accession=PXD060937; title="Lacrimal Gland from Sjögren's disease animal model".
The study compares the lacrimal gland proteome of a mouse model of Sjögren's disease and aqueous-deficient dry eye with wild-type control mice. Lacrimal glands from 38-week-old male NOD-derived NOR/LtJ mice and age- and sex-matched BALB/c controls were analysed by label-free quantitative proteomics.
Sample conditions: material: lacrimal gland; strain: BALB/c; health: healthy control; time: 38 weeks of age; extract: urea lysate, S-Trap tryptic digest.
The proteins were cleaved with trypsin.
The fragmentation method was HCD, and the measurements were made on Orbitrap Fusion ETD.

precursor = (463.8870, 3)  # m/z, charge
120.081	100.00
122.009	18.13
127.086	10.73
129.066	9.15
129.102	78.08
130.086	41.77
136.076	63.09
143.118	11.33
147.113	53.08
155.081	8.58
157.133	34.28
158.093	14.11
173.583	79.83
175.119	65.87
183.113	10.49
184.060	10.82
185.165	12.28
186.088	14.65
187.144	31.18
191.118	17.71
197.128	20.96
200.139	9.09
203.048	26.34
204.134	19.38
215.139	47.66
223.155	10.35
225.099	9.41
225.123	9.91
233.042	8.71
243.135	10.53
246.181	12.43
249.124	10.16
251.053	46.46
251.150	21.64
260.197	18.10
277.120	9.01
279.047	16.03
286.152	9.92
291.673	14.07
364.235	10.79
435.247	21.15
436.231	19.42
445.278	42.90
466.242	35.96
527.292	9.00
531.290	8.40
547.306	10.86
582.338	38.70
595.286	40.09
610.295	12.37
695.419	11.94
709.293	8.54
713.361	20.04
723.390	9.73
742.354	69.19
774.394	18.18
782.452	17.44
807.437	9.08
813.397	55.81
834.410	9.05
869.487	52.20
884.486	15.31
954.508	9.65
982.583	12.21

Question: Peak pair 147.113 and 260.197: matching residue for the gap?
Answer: The observed gap, 113.084, agrees with the residue mass of leucine or isoleucine (L/I), 113.084.

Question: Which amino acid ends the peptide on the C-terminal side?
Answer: K, that is, lysine.

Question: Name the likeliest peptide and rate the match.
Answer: C[+45.9877]EELSSLHGQLK
Match confidence: very high

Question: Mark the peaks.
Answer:
147.113  y1+
260.197  y2+
445.278  y4+
582.338  y5+
291.673  y5++
695.419  y6+
782.452  y7+
869.487  y8+
435.247  y8++
982.583  y9+
279.047  b2+
129.102  y1-H2O+
130.086  y1-NH3+
547.306  y10-H2O++
122.009  a1+
251.053  a2+
436.231  LHGQ internal

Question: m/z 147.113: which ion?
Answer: The peak at m/z 147.113 is y1+: the last residue (K), charge 1+.

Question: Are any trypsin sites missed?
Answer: The peptide contains none.

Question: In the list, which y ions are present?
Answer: y1, y2, y4, y5, y6, y7, y8 and y9.